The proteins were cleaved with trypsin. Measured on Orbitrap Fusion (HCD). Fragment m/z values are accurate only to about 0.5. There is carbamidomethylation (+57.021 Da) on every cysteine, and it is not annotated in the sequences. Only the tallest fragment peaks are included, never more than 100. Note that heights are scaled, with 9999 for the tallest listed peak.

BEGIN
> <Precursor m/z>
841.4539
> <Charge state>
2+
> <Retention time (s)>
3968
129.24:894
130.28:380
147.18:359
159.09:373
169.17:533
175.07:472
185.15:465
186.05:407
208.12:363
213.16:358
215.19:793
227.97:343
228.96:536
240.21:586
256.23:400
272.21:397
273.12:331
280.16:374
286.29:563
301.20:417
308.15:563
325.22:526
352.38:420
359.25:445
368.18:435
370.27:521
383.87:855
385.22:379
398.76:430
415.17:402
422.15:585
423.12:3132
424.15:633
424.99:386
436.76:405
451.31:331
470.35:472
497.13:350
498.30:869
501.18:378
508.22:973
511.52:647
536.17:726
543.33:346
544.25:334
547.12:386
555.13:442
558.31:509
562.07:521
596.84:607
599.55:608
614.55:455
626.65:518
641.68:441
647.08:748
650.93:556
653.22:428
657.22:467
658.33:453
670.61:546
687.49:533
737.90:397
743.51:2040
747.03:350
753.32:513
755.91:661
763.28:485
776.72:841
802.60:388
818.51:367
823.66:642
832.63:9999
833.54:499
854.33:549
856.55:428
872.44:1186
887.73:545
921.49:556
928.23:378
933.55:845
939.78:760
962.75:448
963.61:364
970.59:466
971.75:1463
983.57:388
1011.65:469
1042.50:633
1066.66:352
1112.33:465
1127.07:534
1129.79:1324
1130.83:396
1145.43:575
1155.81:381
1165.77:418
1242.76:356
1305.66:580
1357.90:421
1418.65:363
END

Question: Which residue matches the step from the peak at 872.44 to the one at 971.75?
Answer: The distance between the peaks is 99.31, which fits the residue mass of valine (V), 99.07.

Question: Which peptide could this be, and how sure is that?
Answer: QPVDISAVEPASEIVK - almost certain

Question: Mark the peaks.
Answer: y1-18 = 129.24 | y1 = 147.18 | b3-17 = 308.15 | b3 = 325.22 | y3 = 359.25 | b4-17 = 423.12 | b4-17 isotope = 424.15 | y7 = 743.51 | parent-18^2 = 832.63 | y8 = 872.44 | b9-18 = 921.49 | y9 = 971.75 | y11 = 1129.79 | y11 isotope = 1130.83 | y12 = 1242.76 | b13-18 = 1305.66 | y13 = 1357.90

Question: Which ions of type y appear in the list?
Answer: y1, y3, y7, y8, y9, y11, y12 and y13.

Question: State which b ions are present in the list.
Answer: b3.